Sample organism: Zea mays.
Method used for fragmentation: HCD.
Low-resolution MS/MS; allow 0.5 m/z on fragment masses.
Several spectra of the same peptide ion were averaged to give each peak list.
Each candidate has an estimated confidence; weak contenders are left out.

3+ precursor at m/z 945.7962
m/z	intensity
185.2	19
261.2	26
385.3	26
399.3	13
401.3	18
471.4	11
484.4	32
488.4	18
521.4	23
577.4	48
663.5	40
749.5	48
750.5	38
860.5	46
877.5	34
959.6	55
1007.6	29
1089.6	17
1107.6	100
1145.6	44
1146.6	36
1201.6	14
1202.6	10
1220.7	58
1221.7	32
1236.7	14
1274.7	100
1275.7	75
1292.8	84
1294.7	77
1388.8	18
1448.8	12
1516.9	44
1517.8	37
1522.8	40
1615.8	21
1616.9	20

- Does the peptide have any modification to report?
  Negative.

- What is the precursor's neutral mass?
  The m/z less the proton mass (1.00728), all multiplied by 3, is 2834.367 Da.

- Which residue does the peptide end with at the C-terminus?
  Lysine, K.

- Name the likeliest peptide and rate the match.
  ATVETSRDVGEEIEVITEQTAAEETK, probability 0.99

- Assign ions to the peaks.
  y5 577.4, y7 749.5, y8 877.5, y10 1107.6, y11 1220.7, y13 1448.8, b4 401.3, b8 860.5, b9 959.6, b11 1145.6, b12 1274.7, b14 1516.9, b15 1615.8, b24++ 1294.7, y4-H2O 488.4, y10-H2O 1089.6, b5-H2O 484.4, b9-H2O++ 471.4, b11 13C 1146.6, y11 13C 1221.7, b12 13C 1275.7, b14 13C 1517.8, b15 13C 1616.9